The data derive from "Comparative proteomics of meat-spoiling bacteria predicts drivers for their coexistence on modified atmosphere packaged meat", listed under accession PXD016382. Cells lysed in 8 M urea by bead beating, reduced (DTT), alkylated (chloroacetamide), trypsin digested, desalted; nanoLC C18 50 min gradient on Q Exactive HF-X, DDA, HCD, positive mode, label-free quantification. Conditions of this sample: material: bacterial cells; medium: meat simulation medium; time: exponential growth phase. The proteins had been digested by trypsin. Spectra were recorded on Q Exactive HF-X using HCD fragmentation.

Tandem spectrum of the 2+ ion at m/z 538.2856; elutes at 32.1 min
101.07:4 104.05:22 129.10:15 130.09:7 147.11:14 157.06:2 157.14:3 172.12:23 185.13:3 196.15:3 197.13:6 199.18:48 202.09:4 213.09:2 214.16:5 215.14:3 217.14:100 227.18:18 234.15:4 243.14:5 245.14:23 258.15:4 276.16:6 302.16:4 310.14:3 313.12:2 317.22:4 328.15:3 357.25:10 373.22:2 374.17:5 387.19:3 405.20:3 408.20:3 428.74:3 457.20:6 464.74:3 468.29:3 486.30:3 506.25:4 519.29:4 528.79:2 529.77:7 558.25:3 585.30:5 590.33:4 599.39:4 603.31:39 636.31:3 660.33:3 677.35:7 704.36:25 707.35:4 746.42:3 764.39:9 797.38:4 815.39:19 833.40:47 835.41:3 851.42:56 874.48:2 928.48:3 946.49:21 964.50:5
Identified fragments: 147.11 -> y1 +K, 357.25 -> y3 +PI, 486.30 -> y4 +E, 599.39 -> y5 +I, 746.42 -> y6 +M[+15.9949], 874.48 -> y7 +Q, 202.09 -> b2 +SN, 129.10 -> y1-H2O, 130.09 -> y1-NH3, 468.29 -> y4-H2O, 428.74 -> y7-H2O++, 313.12 -> b3-NH3, 529.77 -> precursor-NH3++, 101.07 -> imm. Q, 104.05 -> imm. M
Peptide call: SNQM[+15.9949]IEPIK [probable]
PTMs: oxidation on M4
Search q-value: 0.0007
Protein: Pyridoxal 5'-phosphate synthase subunit PdxT (pdxT, A0AAW9K801)
Neutral mass: 1074.557 Da
Order not fixed by the main ion series: S1-N2, P7-I8